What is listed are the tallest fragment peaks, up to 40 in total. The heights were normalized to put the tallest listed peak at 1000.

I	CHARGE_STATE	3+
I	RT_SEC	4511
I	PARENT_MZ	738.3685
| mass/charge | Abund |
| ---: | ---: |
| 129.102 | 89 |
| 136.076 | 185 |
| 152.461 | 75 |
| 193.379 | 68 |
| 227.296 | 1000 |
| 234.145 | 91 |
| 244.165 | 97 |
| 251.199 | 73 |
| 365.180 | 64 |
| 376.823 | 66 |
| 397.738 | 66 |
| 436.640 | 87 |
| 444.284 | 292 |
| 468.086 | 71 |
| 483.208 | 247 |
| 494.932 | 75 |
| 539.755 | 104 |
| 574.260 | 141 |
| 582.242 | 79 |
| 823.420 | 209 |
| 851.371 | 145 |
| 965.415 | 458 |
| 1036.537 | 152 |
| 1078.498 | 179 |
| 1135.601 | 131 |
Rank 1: RGGDTSYNNLVNVTDYPLSK (highly likely)
PTMs: none; Mass error: +3.5 ppm; Share of listed intensity explained: 57%; Precursor neutral mass: 2212.084 Da; Stretches of unproven order: R1-S6, Y7-N8, N12-V13, T14-Y16, P17-L18, S19-K20
Explained peaks:
129.10  y1-18
136.08  imm. Y
234.15  y2
444.28  y4
483.21  b9^2
539.76  b10^2
574.26  b6
823.42  y7
851.37  b8
965.42  b9
1036.54  y9
1078.50  b10
1135.60  y10

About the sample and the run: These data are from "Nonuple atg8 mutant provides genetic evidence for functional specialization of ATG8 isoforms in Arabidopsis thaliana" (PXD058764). Origin (species): Arabidopsis thaliana. The sample: strain: Col-0; material: seedlings, 7-day-old; extract: streptavidin pull-down of biotinylated proteins, on-bead trypsin digest. Proteins were proteolysed with trypsin. Mass spectrometer: Orbitrap Exploris 480. Fragmentation method: HCD.